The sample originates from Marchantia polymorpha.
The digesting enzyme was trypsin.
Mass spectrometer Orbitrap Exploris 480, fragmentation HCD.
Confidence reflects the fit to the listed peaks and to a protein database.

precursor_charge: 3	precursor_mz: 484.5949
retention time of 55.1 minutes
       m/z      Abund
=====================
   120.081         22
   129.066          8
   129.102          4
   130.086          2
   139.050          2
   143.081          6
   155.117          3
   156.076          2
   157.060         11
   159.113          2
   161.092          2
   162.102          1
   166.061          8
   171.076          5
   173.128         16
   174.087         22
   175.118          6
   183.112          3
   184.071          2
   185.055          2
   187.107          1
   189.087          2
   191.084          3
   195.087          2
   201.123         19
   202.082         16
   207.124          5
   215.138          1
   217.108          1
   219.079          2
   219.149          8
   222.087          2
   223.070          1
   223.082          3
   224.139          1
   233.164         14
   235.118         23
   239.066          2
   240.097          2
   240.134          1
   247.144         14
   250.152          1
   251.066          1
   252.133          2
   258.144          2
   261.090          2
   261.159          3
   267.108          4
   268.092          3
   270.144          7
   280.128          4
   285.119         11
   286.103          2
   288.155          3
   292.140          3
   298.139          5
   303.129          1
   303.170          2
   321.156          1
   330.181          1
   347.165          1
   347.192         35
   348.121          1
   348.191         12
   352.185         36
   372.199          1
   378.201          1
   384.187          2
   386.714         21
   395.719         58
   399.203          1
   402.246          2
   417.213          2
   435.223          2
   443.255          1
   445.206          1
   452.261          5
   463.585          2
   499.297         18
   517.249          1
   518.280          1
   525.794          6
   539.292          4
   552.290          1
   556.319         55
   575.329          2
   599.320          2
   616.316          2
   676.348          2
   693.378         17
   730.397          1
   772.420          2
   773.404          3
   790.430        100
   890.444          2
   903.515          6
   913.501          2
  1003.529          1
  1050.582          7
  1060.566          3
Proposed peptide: NSTVFIPHGPGAVR
Est. probability: 0.99
Error: -3.6 ppm
Neutral mass: 1450.763 Da
Order not shown by the fragments: N1-S2, G11-V13
Fragment assignments: 175.12 [y1], 402.25 [y4], 499.30 [y5], 250.15 [y5 2+], 556.32 [y6], 693.38 [y7], 347.19 [y7 2+], 790.43 [y8], 395.72 [y8 2+], 903.52 [y9], 452.26 [y9 2+], 1050.58 [y10], 525.79 [y10 2+], 575.33 [y11 2+], 202.08 [b2], 303.13 [b3], 539.29 [y6-NH3], 676.35 [y7-NH3], 773.40 [y8-NH3], 184.07 [b2-H2O], 185.06 [b2-NH3], 285.12 [b3-H2O], 286.10 [b3-NH3], 384.19 [b4-H2O], 174.09 [a2], 129.07 [GA internal], 161.09 [ST-CO internal], 171.08 [ST-H2O internal], 173.13 [TV-CO internal], 183.11 [TV-H2O internal], 189.09 [ST internal], 195.09 [HG internal], 201.12 [TV internal], 207.12 [PH-CO internal], 219.15 [VF-CO internal], 233.16 [FI-CO internal], 235.12 [PH internal], 247.14 [VF internal], 261.16 [FI internal], 270.14 [STV-H2O internal], 288.16 [STV internal], 292.14 [PHG internal], 330.18 [TVF-H2O internal], 348.19 [TVF internal], 435.22 [STVF internal], 517.25 [PHGPGA internal], 120.08 [Imm-F]